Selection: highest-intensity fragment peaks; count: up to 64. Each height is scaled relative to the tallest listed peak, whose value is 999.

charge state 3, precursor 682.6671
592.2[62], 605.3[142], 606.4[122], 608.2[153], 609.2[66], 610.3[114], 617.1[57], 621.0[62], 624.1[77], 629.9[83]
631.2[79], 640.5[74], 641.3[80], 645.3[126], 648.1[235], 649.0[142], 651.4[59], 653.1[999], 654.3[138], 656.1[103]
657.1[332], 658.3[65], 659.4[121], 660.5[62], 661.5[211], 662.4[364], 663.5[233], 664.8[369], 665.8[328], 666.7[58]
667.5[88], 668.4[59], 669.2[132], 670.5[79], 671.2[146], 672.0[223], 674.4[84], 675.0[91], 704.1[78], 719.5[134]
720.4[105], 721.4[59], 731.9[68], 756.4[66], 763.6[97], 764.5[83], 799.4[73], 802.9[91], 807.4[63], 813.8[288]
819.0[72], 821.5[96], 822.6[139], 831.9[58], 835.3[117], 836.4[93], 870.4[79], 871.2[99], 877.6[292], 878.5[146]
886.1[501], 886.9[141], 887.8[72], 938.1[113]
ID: (cam)-SMQNWHQLENLSNFIK
Certainty: 40%
Matched peaks: y5 (608.2); y5 isotope (609.2); y11++ (672.0); b12++ (763.6); y7 (835.3); y14++ (886.1)

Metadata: The proteins underwent trypsin digestion. Fragmentation = CID. Fragment m/z values are accurate only to about 0.5.